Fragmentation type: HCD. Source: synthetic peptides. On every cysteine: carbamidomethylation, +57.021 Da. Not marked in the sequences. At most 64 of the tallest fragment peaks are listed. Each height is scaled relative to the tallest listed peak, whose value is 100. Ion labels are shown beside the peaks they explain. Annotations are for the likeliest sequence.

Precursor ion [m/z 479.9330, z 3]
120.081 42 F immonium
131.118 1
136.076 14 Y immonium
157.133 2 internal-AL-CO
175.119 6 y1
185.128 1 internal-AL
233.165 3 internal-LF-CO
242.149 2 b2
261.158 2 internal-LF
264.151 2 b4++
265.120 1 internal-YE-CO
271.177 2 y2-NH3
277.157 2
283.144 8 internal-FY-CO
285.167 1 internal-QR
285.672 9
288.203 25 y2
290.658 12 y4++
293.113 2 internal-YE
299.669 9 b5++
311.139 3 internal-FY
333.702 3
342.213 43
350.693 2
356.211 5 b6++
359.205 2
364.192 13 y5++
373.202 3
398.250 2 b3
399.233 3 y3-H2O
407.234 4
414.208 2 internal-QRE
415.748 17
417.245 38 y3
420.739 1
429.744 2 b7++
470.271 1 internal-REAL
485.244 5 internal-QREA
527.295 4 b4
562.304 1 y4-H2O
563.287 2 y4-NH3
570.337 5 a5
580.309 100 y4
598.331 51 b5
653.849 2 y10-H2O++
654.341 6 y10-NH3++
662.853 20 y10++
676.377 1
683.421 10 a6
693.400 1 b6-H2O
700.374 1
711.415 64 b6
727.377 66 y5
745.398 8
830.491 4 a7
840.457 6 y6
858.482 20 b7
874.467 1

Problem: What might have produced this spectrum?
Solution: LQREALFYELR
Assignment confidence: near certain, 99%
Also possible: -

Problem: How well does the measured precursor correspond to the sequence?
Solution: A theoretical m/z of 479.9331 puts the error at -0.3 ppm.

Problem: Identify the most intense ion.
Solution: The annotation at m/z 580.309 is y4, which stands for the last 4 residues (YELR), charge 1+.

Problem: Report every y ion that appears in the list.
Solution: y1, y2, y3, y4, y5, y6 and y10.